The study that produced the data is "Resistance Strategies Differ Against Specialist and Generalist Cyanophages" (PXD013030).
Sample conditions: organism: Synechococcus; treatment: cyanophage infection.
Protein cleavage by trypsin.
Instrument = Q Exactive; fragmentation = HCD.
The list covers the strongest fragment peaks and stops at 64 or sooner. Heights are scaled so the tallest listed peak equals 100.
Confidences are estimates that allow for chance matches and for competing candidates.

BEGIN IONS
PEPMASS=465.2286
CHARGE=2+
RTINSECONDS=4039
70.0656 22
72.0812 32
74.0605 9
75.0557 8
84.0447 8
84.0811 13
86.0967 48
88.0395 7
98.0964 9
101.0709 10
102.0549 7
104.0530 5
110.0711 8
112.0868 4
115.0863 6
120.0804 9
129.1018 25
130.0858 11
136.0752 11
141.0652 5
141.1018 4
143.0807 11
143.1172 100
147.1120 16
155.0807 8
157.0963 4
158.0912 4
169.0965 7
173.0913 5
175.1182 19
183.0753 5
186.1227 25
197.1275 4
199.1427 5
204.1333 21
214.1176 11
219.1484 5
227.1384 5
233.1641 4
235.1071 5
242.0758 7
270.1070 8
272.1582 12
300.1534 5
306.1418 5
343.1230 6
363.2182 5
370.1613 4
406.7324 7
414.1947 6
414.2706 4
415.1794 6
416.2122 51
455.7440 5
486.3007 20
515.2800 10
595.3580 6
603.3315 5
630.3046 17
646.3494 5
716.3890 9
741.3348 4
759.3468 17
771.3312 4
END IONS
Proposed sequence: (+57.02)-IEDVPGDK (highly likely, 85%)
Formula: C39H64N10O16 | Theoretical neutral mass: 928.4502 Da | Share of listed intensity explained: 57% | Bonds covered: 5 of 7 | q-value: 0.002 | Measured neutral mass: 928.443 Da
Peak annotations: {"147.1120": "y1", "416.2122": "y4", "515.2800": "y5", "630.3046": "y6", "759.3468": "y7", "300.1534": "b2", "415.1794": "b3", "129.1018": "y1-H2O", "130.0858": "y1-NH3", "741.3348": "y7-H2O", "143.1172": "a1", "272.1582": "a2", "155.0807": "internal PG", "197.1275": "internal VP", "270.1070": "internal PGD", "70.0656": "imm P", "72.0812": "imm V", "84.0447": "imm E-H2O", "84.0811": "imm K-NH3", "86.0967": "imm L/I", "88.0395": "imm D", "102.0549": "imm E"}